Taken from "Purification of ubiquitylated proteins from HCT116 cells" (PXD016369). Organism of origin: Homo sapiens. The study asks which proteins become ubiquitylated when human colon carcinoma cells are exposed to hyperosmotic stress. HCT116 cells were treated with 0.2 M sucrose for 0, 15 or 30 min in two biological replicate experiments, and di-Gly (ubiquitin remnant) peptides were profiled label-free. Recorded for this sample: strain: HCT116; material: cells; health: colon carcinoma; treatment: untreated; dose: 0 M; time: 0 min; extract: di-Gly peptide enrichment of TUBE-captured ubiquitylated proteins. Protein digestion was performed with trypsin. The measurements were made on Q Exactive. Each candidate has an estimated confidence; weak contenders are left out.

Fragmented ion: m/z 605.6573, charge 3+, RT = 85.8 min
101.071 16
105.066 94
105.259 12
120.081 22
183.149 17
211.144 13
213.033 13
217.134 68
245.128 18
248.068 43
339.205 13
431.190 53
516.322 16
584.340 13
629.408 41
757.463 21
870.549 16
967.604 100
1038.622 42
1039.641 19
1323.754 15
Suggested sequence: SC[+57.0215]PFADVAPLQLK[+114.0429]VR
Assignment confidence: 99%
Elemental formula: C80H131N23O23S
Theoretical neutral mass: 1813.9509 Da
Error: -0.5 ppm
Observed mass: 1813.950 Da
Residues the ladder does not order: S1-C2, P3-F4, A5-V7, K13-R15
Identified fragments: y7 967.604; internal PF-CO 217.134; internal PFAD 431.190; b2 248.068; y8 1038.622; y4 629.408; imm F 120.081; y5 757.463; internal PF 245.128; internal PL-CO 183.149; imm Q 101.071; y3 516.322; y6 870.549; y11 1323.754; internal PL 211.144